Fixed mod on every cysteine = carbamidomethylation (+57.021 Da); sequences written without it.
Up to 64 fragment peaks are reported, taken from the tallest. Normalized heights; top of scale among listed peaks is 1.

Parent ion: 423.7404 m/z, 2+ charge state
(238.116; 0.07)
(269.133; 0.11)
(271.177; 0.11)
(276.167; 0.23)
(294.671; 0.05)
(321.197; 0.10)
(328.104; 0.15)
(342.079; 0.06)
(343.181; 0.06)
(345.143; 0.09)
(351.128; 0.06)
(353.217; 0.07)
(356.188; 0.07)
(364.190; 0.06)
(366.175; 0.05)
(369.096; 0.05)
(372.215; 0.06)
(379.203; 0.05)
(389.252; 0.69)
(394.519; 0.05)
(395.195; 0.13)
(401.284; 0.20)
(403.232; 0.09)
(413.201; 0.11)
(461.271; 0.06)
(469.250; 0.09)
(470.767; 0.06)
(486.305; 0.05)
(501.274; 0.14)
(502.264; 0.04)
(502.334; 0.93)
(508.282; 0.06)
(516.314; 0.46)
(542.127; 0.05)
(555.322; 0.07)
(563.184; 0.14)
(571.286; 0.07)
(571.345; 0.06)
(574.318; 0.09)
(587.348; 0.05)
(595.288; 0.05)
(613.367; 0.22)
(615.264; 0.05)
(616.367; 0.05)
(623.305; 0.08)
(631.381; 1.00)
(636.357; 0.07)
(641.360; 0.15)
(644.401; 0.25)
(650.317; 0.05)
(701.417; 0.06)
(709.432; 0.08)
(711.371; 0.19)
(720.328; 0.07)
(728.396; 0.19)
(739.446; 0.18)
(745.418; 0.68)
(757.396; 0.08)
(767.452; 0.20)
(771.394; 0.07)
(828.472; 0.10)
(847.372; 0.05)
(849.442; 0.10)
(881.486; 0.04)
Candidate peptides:
- TNELLTR: 99%
Modified residues: none; Calculated monoisotopic mass: 845.4607 Da; Explained intensity: 44%; Bond coverage: 5 of 6; Order taken from the database: T6-R7
Marked peaks: {"276.167": "y2", "345.143": "b3", "389.252": "y3", "502.334": "y4", "613.367": "y5-H2O", "631.381": "y5", "728.396": "y6-NH3", "745.418": "y6"}

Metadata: The material is from Flavobacterium johnsoniae. enzyme=trypsin. For these measurements the instrument was timsTOF Pro.